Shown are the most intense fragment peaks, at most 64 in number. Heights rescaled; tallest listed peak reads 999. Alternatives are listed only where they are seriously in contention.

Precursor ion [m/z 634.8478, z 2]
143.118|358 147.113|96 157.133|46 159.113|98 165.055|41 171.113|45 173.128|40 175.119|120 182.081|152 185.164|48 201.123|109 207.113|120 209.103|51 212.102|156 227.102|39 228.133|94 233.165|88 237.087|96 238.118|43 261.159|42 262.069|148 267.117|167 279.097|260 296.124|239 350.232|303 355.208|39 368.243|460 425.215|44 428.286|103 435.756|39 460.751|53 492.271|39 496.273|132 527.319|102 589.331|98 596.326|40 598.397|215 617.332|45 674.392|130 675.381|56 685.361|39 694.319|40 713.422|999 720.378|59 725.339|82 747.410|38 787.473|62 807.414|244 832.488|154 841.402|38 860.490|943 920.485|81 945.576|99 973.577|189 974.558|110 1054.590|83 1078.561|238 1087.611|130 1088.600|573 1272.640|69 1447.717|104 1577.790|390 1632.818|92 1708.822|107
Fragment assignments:
- 182.081: y1 +Y
- 296.124: y2 +N
- 841.402: y7
- 428.286: b4
- 598.397: b6 +GI
- 713.422: b7 +D
- 860.490: b8 +F
- 973.577: b9 +L
- 1087.611: b10 +N
- 279.097: y2-17
- 159.113: a2
- 832.488: a8
- 945.576: a9
Proposed sequence: SVK(+14.02)VGIDFLNY
Estimated probability: 50%
Neutral mass: 1267.681 Da

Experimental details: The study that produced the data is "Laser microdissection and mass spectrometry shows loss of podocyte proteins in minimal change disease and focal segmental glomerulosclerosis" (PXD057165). The biological source of the sample is Homo sapiens. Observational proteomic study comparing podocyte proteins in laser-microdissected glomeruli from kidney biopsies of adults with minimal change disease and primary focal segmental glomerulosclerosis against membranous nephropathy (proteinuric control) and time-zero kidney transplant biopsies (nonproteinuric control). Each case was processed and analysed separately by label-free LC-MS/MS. Conditions of this sample: material: kidney glomeruli (laser-microdissected, FFPE biopsy); clinical group: membranous nephropathy. The proteins underwent trypsin digestion. For these measurements the instrument was Q Exactive.